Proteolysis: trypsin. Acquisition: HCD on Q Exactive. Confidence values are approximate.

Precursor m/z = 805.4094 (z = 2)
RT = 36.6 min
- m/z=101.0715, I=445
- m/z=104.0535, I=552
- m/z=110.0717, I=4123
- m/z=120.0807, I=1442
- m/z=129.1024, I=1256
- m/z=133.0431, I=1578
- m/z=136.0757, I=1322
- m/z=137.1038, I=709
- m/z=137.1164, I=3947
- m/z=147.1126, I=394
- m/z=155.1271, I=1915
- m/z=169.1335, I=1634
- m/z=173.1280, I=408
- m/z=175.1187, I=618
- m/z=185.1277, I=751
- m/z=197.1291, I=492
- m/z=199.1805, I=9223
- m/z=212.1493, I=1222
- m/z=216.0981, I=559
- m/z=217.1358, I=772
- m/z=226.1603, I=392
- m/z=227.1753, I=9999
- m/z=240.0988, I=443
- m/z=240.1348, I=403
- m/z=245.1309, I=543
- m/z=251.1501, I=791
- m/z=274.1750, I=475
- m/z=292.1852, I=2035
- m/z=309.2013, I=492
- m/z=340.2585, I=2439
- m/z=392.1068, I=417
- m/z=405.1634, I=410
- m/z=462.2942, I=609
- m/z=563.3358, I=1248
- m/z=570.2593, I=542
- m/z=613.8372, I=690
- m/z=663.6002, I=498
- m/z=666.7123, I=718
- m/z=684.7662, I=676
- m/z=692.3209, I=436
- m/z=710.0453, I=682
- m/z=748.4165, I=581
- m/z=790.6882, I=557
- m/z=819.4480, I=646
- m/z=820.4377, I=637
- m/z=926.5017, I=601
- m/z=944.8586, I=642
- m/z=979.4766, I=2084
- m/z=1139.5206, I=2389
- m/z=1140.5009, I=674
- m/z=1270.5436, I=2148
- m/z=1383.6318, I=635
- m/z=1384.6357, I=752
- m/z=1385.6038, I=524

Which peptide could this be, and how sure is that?
IIIMC(cam)C(cam)ANATGLHK(+8) (high, 99%)

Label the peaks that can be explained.
104.05 immonium M | 110.07 immonium H | 133.04 immonium C(cam) | 137.12 y1-18 | 155.13 y1 | 199.18 a2 | 217.14 internal-IM-28 | 227.18 b2 | 245.13 internal-IM | 251.15 internal-LH | 274.18 y2-18 | 292.19 y2 | 340.26 b3 | 392.11 internal-C(cam)C(cam)A | 405.16 internal-IMC(cam) | 462.29 y4 | 563.34 y5 | 570.26 y10^2 | 692.32 y12^2 | 748.42 y7 | 819.45 y8 | 979.48 y9 | 1139.52 y10 | 1270.54 y11 | 1383.63 y12 | 1384.64 y12 M+1

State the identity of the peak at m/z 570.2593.
Identity of m/z 570.2593: y10^2 - the last 10 residues (CCANATGLHK), charge 2+.

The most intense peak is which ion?
The ion b2 accounts for m/z 227.1753: the first 2 residues (II), charge 1+.

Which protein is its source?
Tigger transposable element-derived protein 2 (TIGD2, Q4W5G0), residues 209 to 222.